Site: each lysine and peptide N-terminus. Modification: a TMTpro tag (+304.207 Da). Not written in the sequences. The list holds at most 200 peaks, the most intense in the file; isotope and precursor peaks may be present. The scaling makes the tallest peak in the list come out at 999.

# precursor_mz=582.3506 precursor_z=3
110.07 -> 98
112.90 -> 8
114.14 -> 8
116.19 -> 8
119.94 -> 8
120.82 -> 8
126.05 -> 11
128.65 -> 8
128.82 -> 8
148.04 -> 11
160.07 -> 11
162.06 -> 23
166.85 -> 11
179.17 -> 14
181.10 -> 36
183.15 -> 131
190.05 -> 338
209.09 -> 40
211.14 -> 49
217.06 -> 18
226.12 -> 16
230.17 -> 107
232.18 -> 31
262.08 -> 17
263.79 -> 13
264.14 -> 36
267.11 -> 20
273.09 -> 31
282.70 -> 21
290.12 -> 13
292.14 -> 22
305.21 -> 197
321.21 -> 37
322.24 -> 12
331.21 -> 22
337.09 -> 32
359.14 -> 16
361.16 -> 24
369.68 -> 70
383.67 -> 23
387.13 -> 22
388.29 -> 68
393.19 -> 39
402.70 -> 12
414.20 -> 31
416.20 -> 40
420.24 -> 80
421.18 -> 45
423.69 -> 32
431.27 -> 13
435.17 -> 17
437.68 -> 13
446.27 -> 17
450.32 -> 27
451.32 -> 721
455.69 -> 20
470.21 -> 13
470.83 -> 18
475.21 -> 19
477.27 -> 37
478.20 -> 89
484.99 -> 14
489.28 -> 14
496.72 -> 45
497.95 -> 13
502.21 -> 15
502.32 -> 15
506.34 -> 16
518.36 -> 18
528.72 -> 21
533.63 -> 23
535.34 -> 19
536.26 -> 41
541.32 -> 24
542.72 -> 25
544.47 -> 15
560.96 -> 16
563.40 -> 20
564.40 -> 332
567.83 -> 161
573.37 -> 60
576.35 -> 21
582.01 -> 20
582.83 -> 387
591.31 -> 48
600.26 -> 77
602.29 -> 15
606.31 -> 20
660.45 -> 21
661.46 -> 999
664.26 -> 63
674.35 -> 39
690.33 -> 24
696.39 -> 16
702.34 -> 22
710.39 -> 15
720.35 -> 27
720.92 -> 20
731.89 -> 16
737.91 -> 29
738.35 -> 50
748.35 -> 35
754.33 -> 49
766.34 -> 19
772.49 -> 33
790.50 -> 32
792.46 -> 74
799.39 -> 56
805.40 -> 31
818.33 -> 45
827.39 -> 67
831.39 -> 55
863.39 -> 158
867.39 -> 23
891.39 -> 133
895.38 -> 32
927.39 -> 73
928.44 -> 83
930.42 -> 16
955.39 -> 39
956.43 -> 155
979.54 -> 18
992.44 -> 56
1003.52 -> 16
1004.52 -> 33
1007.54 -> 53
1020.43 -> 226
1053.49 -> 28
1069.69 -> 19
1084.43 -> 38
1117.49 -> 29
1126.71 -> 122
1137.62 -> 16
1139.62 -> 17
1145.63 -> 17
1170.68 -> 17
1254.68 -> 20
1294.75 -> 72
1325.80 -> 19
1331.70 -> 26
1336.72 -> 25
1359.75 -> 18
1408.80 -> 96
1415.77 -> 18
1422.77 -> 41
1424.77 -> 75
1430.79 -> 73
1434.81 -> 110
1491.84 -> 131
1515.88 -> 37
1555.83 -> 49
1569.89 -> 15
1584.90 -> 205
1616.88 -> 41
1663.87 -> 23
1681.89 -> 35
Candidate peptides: {"DQQEGKK": 0.70}
Neutral mass: 1744.030 Da
Labelled peaks:
ion	m/z
y1+	451.32
cleaved tag	305.21
b1+	420.24
b6+	1294.75
b4+	805.40
precursor-H2O+++	576.35
y6+	1325.80
y4++	535.34
y4+	1069.69
y3++	470.83

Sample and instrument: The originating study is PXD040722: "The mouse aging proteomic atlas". This one is from Mus musculus. Recorded for this sample: strain: C57BL/6J; genotype: wild type; mixed in run: ages 6, 15, 24 and 30 months. Proteolysis: trypsin. The instrument was Orbitrap Fusion Lumos.